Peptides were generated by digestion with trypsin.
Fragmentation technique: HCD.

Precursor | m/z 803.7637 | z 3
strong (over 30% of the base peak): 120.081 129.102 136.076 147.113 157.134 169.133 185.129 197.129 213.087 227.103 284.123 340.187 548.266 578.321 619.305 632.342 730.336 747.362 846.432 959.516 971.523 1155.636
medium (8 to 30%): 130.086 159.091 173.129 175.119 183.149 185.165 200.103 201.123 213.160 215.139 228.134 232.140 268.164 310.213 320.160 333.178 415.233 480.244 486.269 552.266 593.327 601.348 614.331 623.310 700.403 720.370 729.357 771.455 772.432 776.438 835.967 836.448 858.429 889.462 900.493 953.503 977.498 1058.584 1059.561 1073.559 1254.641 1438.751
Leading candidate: AIAQTFPELPDAPVLVQASQGEK
Est. probability: 99%
Formula: C108H173N27O35
Mass error: +4.4 ppm
Share of listed intensity explained: 77%
Bonds covered: 13 of 22
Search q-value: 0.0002
Fragment matches: 147.11 [y1]; 333.18 [y3]; 548.27 [y5]; 619.31 [y6]; 747.36 [y7]; 846.43 [y8]; 959.52 [y9]; 1058.58 [y10]; 1155.64 [y11]; 578.32 [y11²⁺]; 1438.75 [y14]; 889.46 [y17²⁺]; 185.13 [b2]; 632.34 [b6]; 858.43 [b8]; 971.52 [b9]; 1254.64 [b12]; 129.10 [y1-H2O]; 130.09 [y1-NH3]; 729.36 [y7-H2O]; 730.34 [y7-NH3]; 614.33 [b6-H2O]; 953.50 [b9-H2O]; 157.13 [a2]; 169.13 [int(PV-CO)]; 185.17 [int(VL-CO)]; 197.13 [int(PV)]; 200.10 [int(AQ)]; 213.09 [int(PD)]; 213.16 [int(VL)]; 227.10 [int(PE)]; 228.13 [int(VQ)]; 268.16 [int(APV)]; 284.12 [int(PDA)]; 310.21 [int(PVL)]; 340.19 [int(PEL)]; 480.24 [int(PDAPV)]; 552.27 [int(PELPD)]; 593.33 [int(PDAPVL)]; 120.08 [immonium F]